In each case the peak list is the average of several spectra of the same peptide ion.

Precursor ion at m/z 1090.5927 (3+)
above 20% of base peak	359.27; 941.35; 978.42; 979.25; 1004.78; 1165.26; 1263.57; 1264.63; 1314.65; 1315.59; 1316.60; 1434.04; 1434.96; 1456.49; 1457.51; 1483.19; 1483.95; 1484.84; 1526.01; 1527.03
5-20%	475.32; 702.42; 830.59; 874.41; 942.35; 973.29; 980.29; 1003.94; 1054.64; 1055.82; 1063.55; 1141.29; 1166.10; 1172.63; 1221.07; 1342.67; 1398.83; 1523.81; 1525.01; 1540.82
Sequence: [iTRAQ8plex]-VANLQC[Carbamidomethyl]LC[Carbamidomethyl]PYK[iTRAQ8plex]PYLPTVGIDPSR
Conf.: very high
Chemical formula: C133[13C]14H237N37[15N]2O40S2
Monoisotopic mass: 3268.7562 Da
Matched intensity: 58%
Bond coverage: 10 of 22
Residues the ladder does not order: N3-L4, C6-C8, P9-Y10, P12-Y13, P15-D20, P21-R23
Peak labels: y3 +PSR (359.27) | y9 (941.35) | y10 +L (1054.64) | y12 +PY (1314.65) | y13^2+ +K[iTRAQ8plex] (874.41) | y15^2+ +PY (1003.94) | y18^2+ +C[Carbamidomethyl]LC[Carbamidomethyl] (1221.07) | y22^2+ (1434.04) | b2 +[iTRAQ8plex]-VA (475.32) | b4 +NL (702.42) | b5 +Q (830.59) | b8 +C[Carbamidomethyl]LC[Carbamidomethyl] (1263.57) | b10 +PY (1523.81) | b11^2+ +K[iTRAQ8plex] (978.42) | b14^2+ +PYL (1165.26) | b20^2+ (1456.49) | b9-H2O or b18^2+ (1342.67) | y9 isotope (942.35) | b8 isotope (1264.63) | y12 isotope (1315.59) | b10 isotope (1525.01)

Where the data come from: In terms of species, the sample is from Arabidopsis thaliana. The technique used to fragment the peptides was CID. Low-resolution MS/MS; allow 0.5 m/z on fragment masses.